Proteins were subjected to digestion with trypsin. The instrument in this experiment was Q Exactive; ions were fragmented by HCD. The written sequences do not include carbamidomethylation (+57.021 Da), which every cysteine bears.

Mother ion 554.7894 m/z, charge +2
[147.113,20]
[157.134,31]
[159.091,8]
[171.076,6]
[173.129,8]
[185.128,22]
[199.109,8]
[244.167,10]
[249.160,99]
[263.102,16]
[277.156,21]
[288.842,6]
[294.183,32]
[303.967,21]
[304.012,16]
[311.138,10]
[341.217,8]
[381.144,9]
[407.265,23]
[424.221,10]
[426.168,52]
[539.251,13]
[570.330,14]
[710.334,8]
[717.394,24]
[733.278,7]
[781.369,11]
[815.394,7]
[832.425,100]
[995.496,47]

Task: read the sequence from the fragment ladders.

The uncharged mass of the precursor at m/z 554.7894 (2+) is 1107.564 Da.

y series, reading in from the C-terminus, initial value water plus a proton (19.018):
y1 147.113: +128.095 = K
y2 294.183: +147.070 = F
y3 407.265: +113.082 = L/I
y4 570.330: +163.065 = Y
y5 717.394: +147.064 = F
y6 832.425: +115.031 = D
y7 995.496: +163.071 = Y
Remainder from the last y ion to MH+: 113.08 = L/I

b series read N-terminus first; origin at a proton (1.007):
b2 277.156: +276.149 = a gap, perhaps L/I + Y
b4 539.251: +262.095 = a gap, perhaps D + F, or M + M
b6 815.394: +276.143 = a gap, perhaps L/I + Y
From the final b ion to the whole peptide (MH+ minus water): 275.17 = a gap, perhaps F + K

The matching peptide is LYDFYLFK; 1107.564 Da is its calculated mass. Caveat: nothing in these steps tells L from I.

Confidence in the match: 99%
Fragment annotation: {"y6": 832.43, "a2": 249.16, "YDF internal": 426.17, "y7": 995.50, "y2": 294.18, "y5": 717.39, "y3": 407.27, "b2": 277.16, "y1": 147.11, "DF internal": 263.10, "y4": 570.33, "b4": 539.25, "FY internal": 311.14, "FYL internal": 424.22, "b6": 815.39}